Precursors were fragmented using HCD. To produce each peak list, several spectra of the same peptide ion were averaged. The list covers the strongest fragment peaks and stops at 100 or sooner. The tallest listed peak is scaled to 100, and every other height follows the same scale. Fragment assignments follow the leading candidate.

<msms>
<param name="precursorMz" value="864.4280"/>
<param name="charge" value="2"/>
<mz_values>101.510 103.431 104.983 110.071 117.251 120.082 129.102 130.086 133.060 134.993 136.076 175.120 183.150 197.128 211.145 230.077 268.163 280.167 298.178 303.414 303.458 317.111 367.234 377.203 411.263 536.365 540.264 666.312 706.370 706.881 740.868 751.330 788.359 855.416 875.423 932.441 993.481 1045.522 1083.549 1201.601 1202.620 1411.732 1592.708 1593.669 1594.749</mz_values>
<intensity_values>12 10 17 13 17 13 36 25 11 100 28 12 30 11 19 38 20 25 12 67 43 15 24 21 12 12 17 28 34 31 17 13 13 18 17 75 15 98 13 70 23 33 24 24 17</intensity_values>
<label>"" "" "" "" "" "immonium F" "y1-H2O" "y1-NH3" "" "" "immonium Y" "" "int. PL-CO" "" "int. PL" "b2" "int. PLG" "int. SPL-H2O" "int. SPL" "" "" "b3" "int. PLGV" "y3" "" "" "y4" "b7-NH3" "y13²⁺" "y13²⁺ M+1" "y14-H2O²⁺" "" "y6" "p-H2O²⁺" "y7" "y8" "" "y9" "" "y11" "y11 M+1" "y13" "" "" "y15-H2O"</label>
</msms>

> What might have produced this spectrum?
DNSPLGVIGSFTYTEK, probability 99%

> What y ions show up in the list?
y3, y4, y6, y7, y8, y9, y11 and y13.

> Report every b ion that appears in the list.
b2 and b3.